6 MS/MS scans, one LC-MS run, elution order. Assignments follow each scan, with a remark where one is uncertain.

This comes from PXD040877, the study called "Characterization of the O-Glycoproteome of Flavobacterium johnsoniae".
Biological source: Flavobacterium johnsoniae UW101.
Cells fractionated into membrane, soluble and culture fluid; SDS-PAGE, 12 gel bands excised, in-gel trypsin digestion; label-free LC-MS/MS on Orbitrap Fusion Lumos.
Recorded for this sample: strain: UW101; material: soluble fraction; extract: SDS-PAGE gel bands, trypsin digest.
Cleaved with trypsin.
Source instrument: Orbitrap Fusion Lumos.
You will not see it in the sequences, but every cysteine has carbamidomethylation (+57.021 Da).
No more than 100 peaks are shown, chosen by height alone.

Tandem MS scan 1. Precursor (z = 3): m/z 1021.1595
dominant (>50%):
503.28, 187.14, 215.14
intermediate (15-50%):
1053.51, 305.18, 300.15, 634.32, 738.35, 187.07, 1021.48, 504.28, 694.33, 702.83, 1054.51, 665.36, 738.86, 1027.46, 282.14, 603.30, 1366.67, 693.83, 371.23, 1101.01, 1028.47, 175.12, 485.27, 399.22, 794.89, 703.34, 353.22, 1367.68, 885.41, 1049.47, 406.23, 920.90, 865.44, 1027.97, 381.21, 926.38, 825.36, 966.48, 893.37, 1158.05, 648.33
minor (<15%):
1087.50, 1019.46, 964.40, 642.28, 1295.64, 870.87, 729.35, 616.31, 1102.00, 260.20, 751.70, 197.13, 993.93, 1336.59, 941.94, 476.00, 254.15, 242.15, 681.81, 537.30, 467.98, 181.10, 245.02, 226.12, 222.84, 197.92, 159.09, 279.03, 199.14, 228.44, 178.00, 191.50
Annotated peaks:
ion	m/z
y3	305.18
y4	406.23
y5	503.28
y6	634.32
b2	215.14
b4	371.23
b20^2	1027.46
b21^2	1101.01
y5-18	485.27
y6-18	616.31
b2-18	197.13
b4-18	353.22
a2	187.14
int. PTT-18	282.14
int. PTT	300.15
y5+i	504.28
b20^2+i	1027.97
b20^2+2i	1028.47
Candidate sequences:
1. TIVGFSHTHFSGTGHSDLGDFLIMPTTGK selected as M+1, 0.90
Modified residues: none
Explained intensity: 38%
Source protein: Glycoside hydrolase family 92 (Fjoh_2358, A5FHD9)
Position in protein: 96-124
Taxon: Flavobacterium johnsoniae

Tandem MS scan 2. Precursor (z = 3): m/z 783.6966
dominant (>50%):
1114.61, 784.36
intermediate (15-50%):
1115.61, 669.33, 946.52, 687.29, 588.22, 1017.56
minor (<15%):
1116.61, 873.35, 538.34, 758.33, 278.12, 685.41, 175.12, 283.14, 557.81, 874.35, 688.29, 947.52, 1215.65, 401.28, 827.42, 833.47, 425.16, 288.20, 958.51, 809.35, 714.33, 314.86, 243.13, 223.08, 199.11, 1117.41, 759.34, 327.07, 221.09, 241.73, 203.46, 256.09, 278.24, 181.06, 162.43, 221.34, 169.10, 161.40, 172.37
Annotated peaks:
ion	m/z
y1	175.12
y2	288.20
y3	401.28
y4	538.34
y5	685.41
y7	946.52
y8	1017.56
y9	1114.61
y9^2	557.81
y10	1215.65
b2	278.12
b3	425.16
b4	588.22
b5	687.29
b6	758.33
b7	873.35
b7-64	809.35
b9-17	1117.41
int. PA	169.10
int. TP	199.11
int. PAN	283.14
int. PANFFH	714.33
b5+i	688.29
b7+i	874.35
y7+i	947.52
y9+i	1115.61
y9+2i	1116.61
Candidate sequences:
1. [Delta:H(2)C(2)]-HNM[Oxidation]YVADCTTPANFFHLLR, 0.85
Modified residues: an acetaldehyde adduct on the N-terminus and oxidation on M3
Mass error: -6.4 ppm
Explained intensity: 67%
Source protein: oxoglutarate dehydrogenase (succinyl-transferring) (kgd, A5FKI2)
Position in protein: 738-756
Taxon: Flavobacterium johnsoniae

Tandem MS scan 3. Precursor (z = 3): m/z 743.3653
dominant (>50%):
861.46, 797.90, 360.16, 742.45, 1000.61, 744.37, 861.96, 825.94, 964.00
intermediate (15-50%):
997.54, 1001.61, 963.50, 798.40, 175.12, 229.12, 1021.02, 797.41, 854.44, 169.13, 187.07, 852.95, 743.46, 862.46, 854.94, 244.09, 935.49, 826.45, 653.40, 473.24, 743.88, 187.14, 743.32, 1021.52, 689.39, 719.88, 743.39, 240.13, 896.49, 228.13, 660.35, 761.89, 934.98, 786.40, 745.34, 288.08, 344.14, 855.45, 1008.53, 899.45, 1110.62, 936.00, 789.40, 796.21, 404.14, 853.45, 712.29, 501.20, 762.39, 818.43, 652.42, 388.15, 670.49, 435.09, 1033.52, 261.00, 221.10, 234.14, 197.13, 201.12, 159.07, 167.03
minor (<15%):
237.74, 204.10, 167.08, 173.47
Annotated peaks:
ion	m/z
y2	234.14
y6	689.39
y7	818.43
y14^2	825.94
y15^2	861.46
y16^2	934.98
y17^2	963.50
y18^2	1021.02
b2	187.07
y15-17^2	852.95
a2	159.07
int. DDG	288.08
y14^2+i	826.45
y15-17^2+i	853.45
y15^2+i	861.96
y15^2+2i	862.46
y16^2+i	935.49
y16^2+2i	936.00
y17^2+i	964.00
y18^2+i	1021.52
Candidate sequences:
1. ADDGFATAYRELVEGLRESK selected as M+1, 0.90
Modified residues: none
Explained intensity: 31%
Source protein: Dipeptidyl-peptidase (Fjoh_0416, A5FMW8)
Position in protein: 537-556
Taxon: Flavobacterium johnsoniae

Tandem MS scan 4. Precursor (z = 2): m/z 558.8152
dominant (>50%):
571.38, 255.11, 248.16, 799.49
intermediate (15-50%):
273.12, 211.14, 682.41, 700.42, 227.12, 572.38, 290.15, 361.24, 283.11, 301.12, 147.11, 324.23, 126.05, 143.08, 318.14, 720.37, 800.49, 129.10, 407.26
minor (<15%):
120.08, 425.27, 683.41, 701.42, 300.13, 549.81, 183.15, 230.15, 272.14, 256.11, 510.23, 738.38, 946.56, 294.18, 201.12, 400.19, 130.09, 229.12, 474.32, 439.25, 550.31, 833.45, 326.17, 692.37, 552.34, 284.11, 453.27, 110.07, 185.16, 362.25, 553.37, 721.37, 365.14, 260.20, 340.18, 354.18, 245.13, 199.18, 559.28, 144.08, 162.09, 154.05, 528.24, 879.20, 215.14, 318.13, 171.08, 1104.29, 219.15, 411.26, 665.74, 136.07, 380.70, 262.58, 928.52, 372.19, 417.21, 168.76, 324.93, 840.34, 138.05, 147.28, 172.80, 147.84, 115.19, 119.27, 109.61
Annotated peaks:
ion	m/z
y1	147.11
y2	248.16
y3	361.24
y4	474.32
y5	571.38
y6	700.42
y7	799.49
y8	946.56
b1	171.08
b2	318.14
b3	417.21
y1-18	129.10
y1-17	130.09
y2-18	230.15
y5-18	553.37
y6-18	682.41
b2-18	300.13
b2-17	301.12
b3-17	400.19
b4-18	528.24
b6-18	738.38
a1	143.08
a2	290.15
prec-18^2	549.81
int. PL-28	183.15
int. VE-28	201.12
int. PL	211.14
int. IT	215.14
int. VE	229.12
int. PLI	324.23
int. VEP	326.17
int. EPL	340.18
int. PLIT	425.27
int. VEPL	439.25
int. EPLI	453.27
immonium F	120.08
y3+i	362.25
prec-18^2+i	550.31
y5+i	572.38
y6-18+i	683.41
y6+i	701.42
y7+i	800.49
Candidate sequences:
1. [Acetyl]-QFVEPLITK, 0.65

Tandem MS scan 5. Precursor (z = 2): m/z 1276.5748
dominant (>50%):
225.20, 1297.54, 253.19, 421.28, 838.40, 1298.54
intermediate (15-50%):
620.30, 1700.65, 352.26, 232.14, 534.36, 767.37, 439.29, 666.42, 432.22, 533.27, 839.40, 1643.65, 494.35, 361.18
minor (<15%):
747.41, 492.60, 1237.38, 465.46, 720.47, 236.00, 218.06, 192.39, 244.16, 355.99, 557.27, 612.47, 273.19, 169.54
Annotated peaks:
ion	m/z
y2	232.14
y3	361.18
y4	432.22
y5	533.27
y6	620.30
y7	767.37
y8	838.40
y12	1297.54
y15	1643.65
y16	1700.65
b2	253.19
b3	352.26
b4	439.29
b7	666.42
b4-18	421.28
b5-18	534.36
a2	225.20
int. GC	218.06
y8+i	839.40
y12+i	1298.54
Candidate sequences:
1. [Delta:H(2)C(2)]-IIVSLGGWGGCEPCSDAFSTAEGR, 0.90
Modified residues: an acetaldehyde adduct on the N-terminus
Mass error: -4.7 ppm
Explained intensity: 82%
Source protein: chitinase (Fjoh_4757, A5FAK7)
Position in protein: 89-112
Taxon: Flavobacterium johnsoniae

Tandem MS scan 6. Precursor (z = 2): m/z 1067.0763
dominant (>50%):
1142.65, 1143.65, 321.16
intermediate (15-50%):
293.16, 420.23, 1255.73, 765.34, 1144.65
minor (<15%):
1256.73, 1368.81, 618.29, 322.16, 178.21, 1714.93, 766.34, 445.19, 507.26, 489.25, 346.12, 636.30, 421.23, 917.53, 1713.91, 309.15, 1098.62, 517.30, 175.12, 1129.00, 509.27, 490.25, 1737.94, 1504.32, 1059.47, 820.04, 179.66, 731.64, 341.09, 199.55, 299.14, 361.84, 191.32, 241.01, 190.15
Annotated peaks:
ion	m/z
y1	175.12
y4	517.30
y8	917.53
y10	1142.65
y11	1255.73
y12	1368.81
y15	1713.91
b2	321.16
b3	420.23
b4	507.26
b5	636.30
b6	765.34
b4-18	489.25
b5-18	618.29
a2	293.16
int. SEE	346.12
int. VSEE	445.19
b2+i	322.16
b3+i	421.23
b4-18+i	490.25
b6+i	766.34
y10+i	1143.65
y10+2i	1144.65
y11+i	1256.73
y15+i	1714.93
Candidate sequences:
1. [Delta:H(2)C(2)]-FFVSEEILPQTLSVLQTR, 0.90
Modified residues: an acetaldehyde adduct on the N-terminus
Mass error: -6.4 ppm
Explained intensity: 86%
Source protein: Glycine dehydrogenase (decarboxylating) (gcvP, A5FMT0)
Position in protein: 169-186
Taxon: Flavobacterium johnsoniae